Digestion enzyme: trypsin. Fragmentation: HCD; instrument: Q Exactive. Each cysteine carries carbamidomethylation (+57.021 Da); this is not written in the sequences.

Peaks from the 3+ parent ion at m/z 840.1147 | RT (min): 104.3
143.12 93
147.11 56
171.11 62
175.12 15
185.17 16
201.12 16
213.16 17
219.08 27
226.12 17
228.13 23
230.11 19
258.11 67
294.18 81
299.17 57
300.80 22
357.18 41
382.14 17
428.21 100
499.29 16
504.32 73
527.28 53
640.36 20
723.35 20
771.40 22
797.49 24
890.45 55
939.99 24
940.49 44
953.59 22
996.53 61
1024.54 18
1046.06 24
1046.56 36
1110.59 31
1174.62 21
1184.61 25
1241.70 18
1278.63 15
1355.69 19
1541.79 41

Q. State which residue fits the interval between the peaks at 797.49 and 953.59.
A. The gap comes to 156.10. The residue that fits is arginine (R), residue mass 156.10.

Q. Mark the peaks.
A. 147.11 (y1 +K), 294.18 (y2 +F), 504.32 (y4 +PI), 797.49 (y7 +PPV), 953.59 (y8 +R), 1541.79 (y14), 771.40 (y14++), 890.45 (y16++ +TH), 939.99 (y17++ +V), 996.53 (y18++ +L), 1046.06 (y19++ +V), 1110.59 (y20++ +E), 1174.62 (y21++ +Q), 171.11 (b2 +AV), 299.17 (b3 +Q), 428.21 (b4 +E), 527.28 (b5 +V), 640.36 (b6 +L), 1278.63 (b12), 143.12 (a2), 499.29 (a5), 185.17 (internal-VL-CO), 201.12 (internal-VT), 213.16 (internal-VL), 228.13 (internal-VQ), 230.11 (internal-QE-CO), 258.11 (internal-QE), 357.18 (internal-VQE), 940.49 (y17++ M+1), 1046.56 (y19++ M+1)

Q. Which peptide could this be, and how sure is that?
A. AVQEVLVTHGEDTADRPPVPIFK, 0.99

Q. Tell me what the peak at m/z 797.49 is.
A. Identity of m/z 797.49: y7 - the last 7 residues (PPVPIFK), charge 1+.

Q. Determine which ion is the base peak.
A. The ion observed at m/z 428.21 is b4. It represents the first 4 residues (AVQE), charge 1+.

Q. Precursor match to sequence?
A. Expected m/z 840.1149; deviation -0.2 ppm.